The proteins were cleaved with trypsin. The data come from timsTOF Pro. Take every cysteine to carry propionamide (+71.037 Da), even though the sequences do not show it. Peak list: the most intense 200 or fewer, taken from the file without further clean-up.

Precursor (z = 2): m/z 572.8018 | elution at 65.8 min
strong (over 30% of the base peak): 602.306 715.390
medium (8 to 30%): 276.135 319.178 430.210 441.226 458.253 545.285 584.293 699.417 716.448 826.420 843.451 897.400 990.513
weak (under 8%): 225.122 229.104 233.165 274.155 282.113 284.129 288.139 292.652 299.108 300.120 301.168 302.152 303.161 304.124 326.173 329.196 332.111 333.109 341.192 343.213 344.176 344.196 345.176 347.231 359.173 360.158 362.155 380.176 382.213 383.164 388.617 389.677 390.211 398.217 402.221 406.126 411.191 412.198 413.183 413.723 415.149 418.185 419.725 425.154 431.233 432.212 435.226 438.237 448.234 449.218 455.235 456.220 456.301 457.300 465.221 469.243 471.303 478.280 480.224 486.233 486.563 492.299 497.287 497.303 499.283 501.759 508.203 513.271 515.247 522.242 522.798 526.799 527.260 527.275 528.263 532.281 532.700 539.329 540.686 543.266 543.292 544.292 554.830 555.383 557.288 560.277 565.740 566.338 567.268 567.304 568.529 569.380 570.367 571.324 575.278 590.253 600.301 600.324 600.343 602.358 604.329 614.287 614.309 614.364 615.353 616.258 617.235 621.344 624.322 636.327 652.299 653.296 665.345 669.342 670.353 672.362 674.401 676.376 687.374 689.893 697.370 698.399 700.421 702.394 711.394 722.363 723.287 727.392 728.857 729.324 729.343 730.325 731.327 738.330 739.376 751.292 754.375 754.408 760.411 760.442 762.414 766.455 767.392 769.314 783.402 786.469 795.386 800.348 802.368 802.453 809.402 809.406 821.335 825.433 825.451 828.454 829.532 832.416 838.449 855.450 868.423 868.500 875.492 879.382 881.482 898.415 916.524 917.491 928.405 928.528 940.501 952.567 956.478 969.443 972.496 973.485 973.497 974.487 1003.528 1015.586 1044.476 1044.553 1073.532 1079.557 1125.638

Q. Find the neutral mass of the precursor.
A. 1143.589 Da. Working: subtract the proton mass 1.00728 from the m/z, then multiply by 2.

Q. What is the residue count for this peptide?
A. A total of 12 residues.

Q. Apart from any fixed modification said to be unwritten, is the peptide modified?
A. None to report.

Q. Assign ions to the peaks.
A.
y6: 600.324
y7: 699.417
y9: 843.451
y10: 974.487
y11++: 544.292
b3: 302.152
b4: 359.173
b6: 545.285
b7: 602.306
b8: 731.327
y7-H2O++: 341.192
y9-H2O: 825.451
y9-NH3: 826.420
y9-NH3++: 413.723
y10-H2O: 956.478
b6-H2O: 527.260
b7-H2O: 584.293
a3: 274.155
b6-H2O isotope: 528.263
y7 isotope: 700.421

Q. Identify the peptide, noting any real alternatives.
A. GLMGSVGEPGLK (confidence 95%)

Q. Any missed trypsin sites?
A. Missed sites: 0.

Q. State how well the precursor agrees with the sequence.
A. The calculated m/z is 572.8052, so the error is -5.9 ppm.

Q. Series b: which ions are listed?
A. b3, b4, b6, b7 and b8.

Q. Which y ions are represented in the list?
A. y6, y7, y9, y10 and y11.